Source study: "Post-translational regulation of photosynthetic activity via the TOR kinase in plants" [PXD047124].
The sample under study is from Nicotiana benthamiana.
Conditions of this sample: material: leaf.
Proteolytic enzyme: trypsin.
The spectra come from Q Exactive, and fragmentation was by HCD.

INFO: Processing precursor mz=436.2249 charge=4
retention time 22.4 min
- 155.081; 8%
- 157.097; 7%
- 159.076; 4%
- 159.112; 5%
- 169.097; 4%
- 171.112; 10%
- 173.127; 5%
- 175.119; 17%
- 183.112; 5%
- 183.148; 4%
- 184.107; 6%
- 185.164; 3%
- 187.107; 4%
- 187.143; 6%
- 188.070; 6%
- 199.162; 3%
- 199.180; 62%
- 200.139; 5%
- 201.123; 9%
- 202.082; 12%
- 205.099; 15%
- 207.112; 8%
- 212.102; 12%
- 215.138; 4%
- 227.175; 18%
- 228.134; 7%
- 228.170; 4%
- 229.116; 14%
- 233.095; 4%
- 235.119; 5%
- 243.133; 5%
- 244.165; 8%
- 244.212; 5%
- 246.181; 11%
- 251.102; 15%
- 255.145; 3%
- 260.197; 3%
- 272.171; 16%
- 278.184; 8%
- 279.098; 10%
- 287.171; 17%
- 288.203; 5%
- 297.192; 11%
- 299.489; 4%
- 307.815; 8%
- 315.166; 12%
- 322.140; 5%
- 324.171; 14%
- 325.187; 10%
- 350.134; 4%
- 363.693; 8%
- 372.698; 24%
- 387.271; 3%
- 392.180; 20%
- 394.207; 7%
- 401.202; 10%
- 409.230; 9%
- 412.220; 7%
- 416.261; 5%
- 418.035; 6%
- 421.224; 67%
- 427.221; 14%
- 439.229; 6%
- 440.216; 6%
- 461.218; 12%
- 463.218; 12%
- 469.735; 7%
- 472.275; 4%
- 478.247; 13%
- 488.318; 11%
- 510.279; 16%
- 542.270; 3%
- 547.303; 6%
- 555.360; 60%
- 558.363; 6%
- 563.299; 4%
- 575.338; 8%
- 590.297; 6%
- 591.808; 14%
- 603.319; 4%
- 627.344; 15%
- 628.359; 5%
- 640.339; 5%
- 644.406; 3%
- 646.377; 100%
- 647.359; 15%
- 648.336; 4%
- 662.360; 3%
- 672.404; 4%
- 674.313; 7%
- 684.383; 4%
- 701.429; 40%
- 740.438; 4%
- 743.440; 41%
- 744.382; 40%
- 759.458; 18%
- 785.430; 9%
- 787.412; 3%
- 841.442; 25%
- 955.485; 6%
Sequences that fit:
- IDYAPGGINPPHTHPR (prob. 0.99)
Mods: none; Formula: C78H116N24O22; Cleavages seen: 14 of 15; Measured neutral mass: 1740.870 Da
Fragment ions: 421.224 = y7^2; 744.382 = y6; 841.442 = y7; 372.698 = y6^2; 392.180 = b3; 175.119 = y1; 510.279 = y4; 272.171 = y2; 591.808 = y11^2; 427.221 = y12^3; 324.171 = y5^2; 229.116 = b2; 478.247 = y8^2; 212.102 = int. PGG; 463.218 = b4; 315.166 = y5-H2O^2; 325.187 = int. INP; 201.123 = a2; 409.230 = y3; 363.693 = y6-H2O^2; 228.134 = int. GGI; 674.313 = b7; 412.220 = y7-H2O^2; 469.735 = y8-NH3^2; 439.229 = int. PGGIN; 955.485 = y8; 640.339 = y12^2; 350.134 = int. DYA; 563.299 = y10^2; 255.145 = y2-NH3